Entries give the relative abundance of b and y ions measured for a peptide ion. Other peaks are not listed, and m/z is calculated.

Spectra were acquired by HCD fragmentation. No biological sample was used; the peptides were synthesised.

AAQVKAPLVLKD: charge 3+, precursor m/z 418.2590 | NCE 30
(134.045 70) <y1>
(143.081 519) <b2>
(237.650 50) <y4^2+>
(262.140 999) <y2>
(271.140 250) <b3>
(285.174 10) <b6^2+>
(333.700 170) <b7^2+>
(342.718 230) <y6^2+>
(370.208 130) <b4>
(375.224 589) <y3>
(442.284 110) <y8^2+>
(474.292 519) <y4>
(491.818 120) <y9^2+>
(498.303 140) <b5>
(555.848 60) <y10^2+>
(569.341 380) <b6>
(587.376 160) <y5>
(591.366 110) <y11^2+>
(666.393 40) <b7>
(684.429 320) <y6>
(755.466 220) <y7>
(779.477 90) <b8>
(878.546 20) <b9>
(883.561 120) <y8>
(982.630 20) <y9>

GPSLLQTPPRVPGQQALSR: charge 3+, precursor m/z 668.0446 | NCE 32
(155.081 110) <b2>
(175.119 90) <y1>
(242.114 220) <b3>
(262.151 20) <y2>
(355.198 100) <b4>
(428.735 20) <y8^2+>
(446.272 20) <y4>
(468.282 60) <b5>
(524.301 10) <b10^2+>
(574.331 20) <y5>
(596.340 20) <b6>
(604.847 50) <y11^2+>
(653.373 979) <y12^2+>
(697.388 20) <b7>
(703.897 689) <y13^2+>
(759.411 300) <y7>
(767.926 999) <y14^2+>
(824.468 929) <y15^2+>
(856.464 110) <y8>
(881.010 230) <y16^2+>
(924.526 320) <y17^2+>
(955.532 50) <y9>

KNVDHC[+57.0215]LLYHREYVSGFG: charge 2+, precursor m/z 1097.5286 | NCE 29
(342.214 100) <b3>
(367.161 60) <y4>
(457.241 739) <b4>
(594.299 280) <b5>
(629.293 60) <y6>
(718.864 70) <b11^2+>
(754.330 170) <b6>
(783.386 170) <b12^2+>
(800.882 100) <y13^2+>
(864.917 529) <b13^2+>
(867.414 200) <b7>
(869.412 739) <y14^2+>
(914.437 999) <y8>
(926.925 180) <y15^2+>
(957.968 350) <b15^2+>
(976.460 240) <y16^2+>
(980.498 310) <b8>
(986.478 280) <b16^2+>
(1033.481 569) <y17^2+>
(1051.496 470) <y9>
(1060.013 440) <b17^2+>
(1143.562 230) <b9>
(1214.559 400) <y10>
(1280.620 80) <b10>
(1327.643 170) <y11>
(1440.727 120) <y12>
(1600.758 60) <y13>

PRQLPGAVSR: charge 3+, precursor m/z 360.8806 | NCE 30
(175.119 290) <y1>
(181.113 10) <y3^2+>
(191.614 120) <b3^2+>
(248.156 40) <b4^2+>
(254.161 340) <b2>
(262.151 210) <y2>
(293.669 220) <y6^2+>
(296.682 20) <b5^2+>
(325.193 60) <b6^2+>
(361.219 310) <y3>
(382.220 589) <b3>
(432.257 230) <y4>
(453.761 30) <b9^2+>
(489.278 999) <y5>
(492.291 30) <y9^2+>
(495.304 430) <b4>
(586.331 509) <y6>
(649.378 100) <b6>
(720.415 40) <b7>

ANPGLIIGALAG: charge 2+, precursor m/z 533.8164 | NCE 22
(147.076 759) <y2>
(186.087 699) <b2>
(260.160 210) <y3>
(340.162 90) <b4>
(388.219 340) <y5>
(453.246 549) <b5>
(501.303 919) <y6>
(566.330 719) <b6>
(614.387 430) <y7>
(679.414 450) <b7>
(736.435 230) <b8>
(807.472 999) <b9>
(920.556 739) <b10>

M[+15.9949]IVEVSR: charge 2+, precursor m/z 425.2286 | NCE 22
(175.119 40) <y1>
(261.127 230) <b2>
(262.151 90) <y2>
(295.169 30) <y5^2+>
(360.195 150) <b3>
(361.219 120) <y3>
(489.238 30) <b4>
(490.262 450) <y4>
(588.306 30) <b5>
(589.330 999) <y5>
(702.414 80) <y6>

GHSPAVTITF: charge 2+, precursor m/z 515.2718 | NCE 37
(166.086 999) <y1>
(195.088 390) <b2>
(267.134 919) <y2>
(282.120 569) <b3>
(325.666 60) <b7^2+>
(379.172 20) <b4>
(450.210 230) <b5>
(549.278 260) <b6>
(650.326 330) <b7>
(763.410 90) <b8>
(864.457 20) <b9>

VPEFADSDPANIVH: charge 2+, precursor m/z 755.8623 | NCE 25
(156.077 559) <y1>
(197.128 130) <b2>
(255.145 240) <y2>
(326.171 180) <b3>
(368.229 50) <y3>
(473.239 110) <b4>
(482.272 40) <y4>
(544.277 100) <b5>
(553.309 20) <y5>
(593.280 30) <y11^2+>
(650.362 500) <y6>
(657.802 30) <y12^2+>
(659.304 110) <b6>
(706.328 999) <y13^2+>
(746.336 30) <b7>
(765.389 60) <y7>
(852.421 140) <y8>
(861.362 330) <b8>
(967.448 230) <y9>
(1029.452 40) <b10>
(1038.485 220) <y10>
(1143.495 120) <b11>
(1185.553 180) <y11>
(1256.579 130) <b12>
(1314.596 110) <y12>
(1355.648 160) <b13>
(1411.649 20) <y13>

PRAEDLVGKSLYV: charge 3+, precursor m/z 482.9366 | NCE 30
(118.086 350) <y1>
(227.624 20) <b4^2+>
(254.161 30) <b2>
(281.150 120) <y2>
(285.138 360) <b5^2+>
(341.680 80) <b6^2+>
(383.229 30) <y7^2+>
(454.241 60) <b4>
(497.284 20) <y9^2+>
(527.288 150) <b10^2+>
(569.268 869) <b5>
(583.830 230) <b11^2+>
(665.362 110) <b12^2+>
(666.382 539) <y6>
(682.352 999) <b6>
(765.451 150) <y7>
(781.420 240) <b7>
(838.442 100) <b8>
(966.537 60) <b9>

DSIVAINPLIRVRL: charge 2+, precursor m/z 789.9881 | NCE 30
(132.102 40) <y1>
(203.066 40) <b2>
(288.203 30) <y2>
(316.150 210) <b3>
(387.271 30) <y3>
(415.219 170) <b4>
(433.800 50) <y7^2+>
(486.256 180) <b5>
(490.822 30) <y8^2+>
(543.373 20) <y4>
(547.364 20) <y9^2+>
(582.882 50) <y10^2+>
(599.340 40) <b6>
(632.417 100) <y11^2+>
(688.959 30) <y12^2+>
(724.441 160) <b13^2+>
(732.475 999) <y13^2+>
(866.593 90) <y7>
(980.636 100) <y8>
(1093.720 30) <y9>
(1164.758 60) <y10>
(1263.826 30) <y11>
(1291.773 30) <b12>